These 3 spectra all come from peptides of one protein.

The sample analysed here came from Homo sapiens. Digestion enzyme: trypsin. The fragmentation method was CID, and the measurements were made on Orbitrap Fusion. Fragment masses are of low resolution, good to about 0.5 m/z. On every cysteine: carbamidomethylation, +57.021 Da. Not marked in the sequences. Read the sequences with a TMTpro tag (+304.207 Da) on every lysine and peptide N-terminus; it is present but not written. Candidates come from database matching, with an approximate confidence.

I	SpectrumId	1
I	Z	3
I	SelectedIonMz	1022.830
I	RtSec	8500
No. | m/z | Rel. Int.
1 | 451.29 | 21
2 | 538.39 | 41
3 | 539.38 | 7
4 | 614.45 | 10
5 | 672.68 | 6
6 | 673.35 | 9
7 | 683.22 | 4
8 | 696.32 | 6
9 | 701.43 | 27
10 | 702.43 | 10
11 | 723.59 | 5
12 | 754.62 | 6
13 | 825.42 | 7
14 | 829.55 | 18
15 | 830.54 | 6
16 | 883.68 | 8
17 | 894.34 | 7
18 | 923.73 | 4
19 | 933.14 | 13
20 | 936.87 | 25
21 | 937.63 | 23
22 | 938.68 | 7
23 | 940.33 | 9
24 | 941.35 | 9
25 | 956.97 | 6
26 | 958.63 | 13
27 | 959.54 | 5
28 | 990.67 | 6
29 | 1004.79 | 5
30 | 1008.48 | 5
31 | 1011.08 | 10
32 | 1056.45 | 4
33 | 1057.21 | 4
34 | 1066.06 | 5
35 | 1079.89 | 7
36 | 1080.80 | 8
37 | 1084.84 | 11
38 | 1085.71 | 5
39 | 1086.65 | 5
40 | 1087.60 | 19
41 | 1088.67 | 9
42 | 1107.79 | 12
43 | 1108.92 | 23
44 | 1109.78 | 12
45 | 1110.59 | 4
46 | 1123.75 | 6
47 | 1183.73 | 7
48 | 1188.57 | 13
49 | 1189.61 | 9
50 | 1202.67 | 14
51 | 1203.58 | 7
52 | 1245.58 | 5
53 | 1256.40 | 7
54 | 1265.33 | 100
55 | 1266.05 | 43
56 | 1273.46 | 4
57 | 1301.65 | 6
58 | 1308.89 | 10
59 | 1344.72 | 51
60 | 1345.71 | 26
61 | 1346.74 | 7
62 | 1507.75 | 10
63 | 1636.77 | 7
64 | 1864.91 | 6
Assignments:
451.29: y1
538.39: y2
701.43: y3
829.55: y4
958.63: y5
1202.67: y7
1301.65: y8
940.33: y13^2
696.32: b3
825.42: b4
1188.57: b7
1245.58: b8
1344.72: b9
1507.75: b10
754.62: b10^2
1636.77: b11
883.68: b12^2
1864.91: b13
933.14: b13^2
1183.73: b17^2
1265.33: b18^2
1308.89: b19^2
1087.60: y6 or b6
539.38: y2 iso1
702.43: y3 iso1
830.54: y4 iso1
959.54: y5 iso1
1189.61: b7 iso1
1203.58: y7 iso1
1345.71: b9 iso1
Candidate peptides: {"YEVEDFTGVYEEVDEEQYSK": "99%"}

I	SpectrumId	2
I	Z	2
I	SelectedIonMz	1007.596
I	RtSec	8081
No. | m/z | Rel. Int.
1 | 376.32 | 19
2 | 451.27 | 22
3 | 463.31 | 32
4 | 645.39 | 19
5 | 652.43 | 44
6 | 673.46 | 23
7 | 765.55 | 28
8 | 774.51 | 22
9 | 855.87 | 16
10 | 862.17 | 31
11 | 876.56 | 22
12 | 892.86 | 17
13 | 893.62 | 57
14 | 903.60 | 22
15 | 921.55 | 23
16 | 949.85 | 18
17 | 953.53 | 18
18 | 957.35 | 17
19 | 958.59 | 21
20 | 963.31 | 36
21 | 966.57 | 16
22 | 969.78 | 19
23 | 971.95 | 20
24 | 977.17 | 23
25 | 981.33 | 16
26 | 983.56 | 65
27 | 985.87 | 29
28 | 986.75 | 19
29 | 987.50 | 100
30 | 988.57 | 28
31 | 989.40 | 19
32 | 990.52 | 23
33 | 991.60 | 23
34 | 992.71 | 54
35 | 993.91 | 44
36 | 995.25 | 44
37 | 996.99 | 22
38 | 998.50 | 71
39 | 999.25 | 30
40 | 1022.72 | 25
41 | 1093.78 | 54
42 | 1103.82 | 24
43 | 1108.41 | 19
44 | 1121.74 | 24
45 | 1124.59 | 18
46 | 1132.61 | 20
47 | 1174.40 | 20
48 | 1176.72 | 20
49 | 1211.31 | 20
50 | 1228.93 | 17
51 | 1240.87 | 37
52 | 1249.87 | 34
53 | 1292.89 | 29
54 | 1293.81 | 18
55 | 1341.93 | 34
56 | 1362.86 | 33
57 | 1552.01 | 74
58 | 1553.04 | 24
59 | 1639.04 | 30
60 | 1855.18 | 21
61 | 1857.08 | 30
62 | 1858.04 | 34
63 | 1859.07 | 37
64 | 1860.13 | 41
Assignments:
451.27: y1
652.43: y3
765.55: y4
893.62: y5
992.71: y6
1093.78: y7
1240.87: y8
1341.93: y9
1552.01: y11
1639.04: y12
376.32: b1
463.31: b2
673.46: b4
774.51: b5
921.55: b6
1022.72: b7
1121.74: b8
1249.87: b9
1362.86: b10
876.56: y5-NH3
903.60: b6-H2O
1103.82: b8-H2O
998.50: precursor-H2O^2
1553.04: y11 iso1
Candidate peptides: {"ASPLTFTVQLSNK": "99%"}

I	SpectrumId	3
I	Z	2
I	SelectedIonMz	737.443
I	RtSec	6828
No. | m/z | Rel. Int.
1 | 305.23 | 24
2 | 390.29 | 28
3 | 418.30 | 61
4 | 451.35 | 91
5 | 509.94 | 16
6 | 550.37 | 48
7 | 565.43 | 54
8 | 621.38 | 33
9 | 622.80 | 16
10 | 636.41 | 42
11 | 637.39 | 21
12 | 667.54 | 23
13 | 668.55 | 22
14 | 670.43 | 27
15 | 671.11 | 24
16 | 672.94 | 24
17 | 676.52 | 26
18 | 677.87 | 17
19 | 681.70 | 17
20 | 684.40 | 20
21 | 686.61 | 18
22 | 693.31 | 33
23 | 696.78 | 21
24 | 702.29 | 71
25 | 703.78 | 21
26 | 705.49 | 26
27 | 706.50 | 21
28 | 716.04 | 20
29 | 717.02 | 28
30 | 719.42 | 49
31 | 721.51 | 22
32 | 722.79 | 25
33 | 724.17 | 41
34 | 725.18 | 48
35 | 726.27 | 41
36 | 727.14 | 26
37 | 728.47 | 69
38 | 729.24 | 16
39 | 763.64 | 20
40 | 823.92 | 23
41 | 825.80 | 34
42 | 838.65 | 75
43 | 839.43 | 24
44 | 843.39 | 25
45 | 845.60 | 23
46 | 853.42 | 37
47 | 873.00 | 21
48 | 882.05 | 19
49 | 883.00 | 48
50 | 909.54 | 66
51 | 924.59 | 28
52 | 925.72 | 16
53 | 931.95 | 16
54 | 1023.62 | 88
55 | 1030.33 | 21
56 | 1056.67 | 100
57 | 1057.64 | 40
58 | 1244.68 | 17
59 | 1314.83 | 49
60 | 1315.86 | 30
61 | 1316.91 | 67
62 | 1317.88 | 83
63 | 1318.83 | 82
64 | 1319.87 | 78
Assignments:
451.35: y1
550.37: y2
621.38: y3
838.65: y5
909.54: y6
1056.67: y7
418.30: b1
565.43: b2
636.41: b3
693.31: b4
853.42: b5
924.59: b6
1023.62: b7
390.29: a1
728.47: precursor-H2O^2
637.39: b3 iso1
925.72: b6 iso1
1057.64: y7 iso1
Candidate peptides: {"LFAGCAVK": "99%"}

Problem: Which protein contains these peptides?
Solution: DNA polymerase alpha catalytic subunit (POLA1, P09884).

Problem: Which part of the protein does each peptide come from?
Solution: YEVEDFTGVYEEVDEEQYSK (49-68), ASPLTFTVQLSNK (1317-1329), LFAGCAVK (1454-1461).

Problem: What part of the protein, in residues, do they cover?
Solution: 41 of 1462 residues; coverage 3%.